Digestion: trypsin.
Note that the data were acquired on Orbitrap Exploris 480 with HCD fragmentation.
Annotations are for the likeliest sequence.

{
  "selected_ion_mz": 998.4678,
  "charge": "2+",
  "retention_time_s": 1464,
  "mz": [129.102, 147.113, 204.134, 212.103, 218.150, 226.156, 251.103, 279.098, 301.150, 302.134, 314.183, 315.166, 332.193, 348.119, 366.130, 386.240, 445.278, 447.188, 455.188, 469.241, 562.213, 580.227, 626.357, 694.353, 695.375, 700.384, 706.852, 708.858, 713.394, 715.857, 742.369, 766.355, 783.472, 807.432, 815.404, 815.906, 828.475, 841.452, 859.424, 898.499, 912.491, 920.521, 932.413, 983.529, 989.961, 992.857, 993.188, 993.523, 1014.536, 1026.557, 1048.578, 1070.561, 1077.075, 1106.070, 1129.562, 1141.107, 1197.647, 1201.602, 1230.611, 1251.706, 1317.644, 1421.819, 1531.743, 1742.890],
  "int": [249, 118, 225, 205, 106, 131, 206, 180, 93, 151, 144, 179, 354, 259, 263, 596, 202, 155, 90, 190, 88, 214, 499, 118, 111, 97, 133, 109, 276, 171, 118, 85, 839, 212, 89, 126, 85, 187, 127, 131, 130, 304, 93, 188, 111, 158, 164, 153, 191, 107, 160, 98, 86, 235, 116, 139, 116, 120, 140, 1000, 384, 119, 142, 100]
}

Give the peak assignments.
147.11 y1 | 218.15 y2 | 386.24 y4 | 700.38 y6 | 828.48 y7 | 1014.54 y9 | 1129.56 y10 | 1230.61 y11 | 1317.64 y12 | 708.86 y13^2 | 1531.74 y14 | 815.91 y15^2 | 859.42 y16^2 | 279.10 b2 | 366.13 b3 | 580.23 b5 | 129.10 y1-18 | 348.12 b3-18 | 447.19 b4-18 | 562.21 b5-18 | 251.10 a2 | 989.96 precursor-17^2 | 302.13 int SVD | 315.17 int GEK

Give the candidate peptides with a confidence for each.
DYSVDVSTDGEKWQPAAK, secure

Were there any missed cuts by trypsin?
1, namely after K12.